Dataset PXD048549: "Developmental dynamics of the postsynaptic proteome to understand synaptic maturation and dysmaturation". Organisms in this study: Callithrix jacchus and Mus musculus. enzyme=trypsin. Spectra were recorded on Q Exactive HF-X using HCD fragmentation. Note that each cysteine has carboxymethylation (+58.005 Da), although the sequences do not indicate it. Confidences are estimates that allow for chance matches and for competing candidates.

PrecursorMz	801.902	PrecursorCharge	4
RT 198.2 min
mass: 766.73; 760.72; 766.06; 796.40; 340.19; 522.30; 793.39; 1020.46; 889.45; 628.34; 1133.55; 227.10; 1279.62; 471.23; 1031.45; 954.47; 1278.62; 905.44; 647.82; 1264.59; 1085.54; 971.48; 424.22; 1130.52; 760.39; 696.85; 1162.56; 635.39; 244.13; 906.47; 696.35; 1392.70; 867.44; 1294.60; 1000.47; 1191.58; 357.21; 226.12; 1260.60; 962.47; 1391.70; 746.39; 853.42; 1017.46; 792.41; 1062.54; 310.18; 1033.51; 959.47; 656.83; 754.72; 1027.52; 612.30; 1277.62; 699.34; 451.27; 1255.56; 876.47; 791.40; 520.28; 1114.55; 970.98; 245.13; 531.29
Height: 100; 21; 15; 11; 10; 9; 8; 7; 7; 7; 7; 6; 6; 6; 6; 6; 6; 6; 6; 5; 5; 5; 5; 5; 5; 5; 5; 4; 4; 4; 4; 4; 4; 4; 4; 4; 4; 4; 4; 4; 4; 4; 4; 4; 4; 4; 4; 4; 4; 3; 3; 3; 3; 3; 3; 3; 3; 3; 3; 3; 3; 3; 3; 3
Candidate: NSKPVHTTILNPHIHLM[+15.9949]GDESACIAYIR [90%]
Monoisotopic mass: 3203.5856 Da
Cleavages seen: 8 of 27
Peak annotations:
y3 451.27
y4 522.30
y5 635.39
y6 796.40
y7 867.44
y8 954.47
y11 1255.56
y17++ 1000.47
b7-H2O 746.39
b8-H2O++ 424.22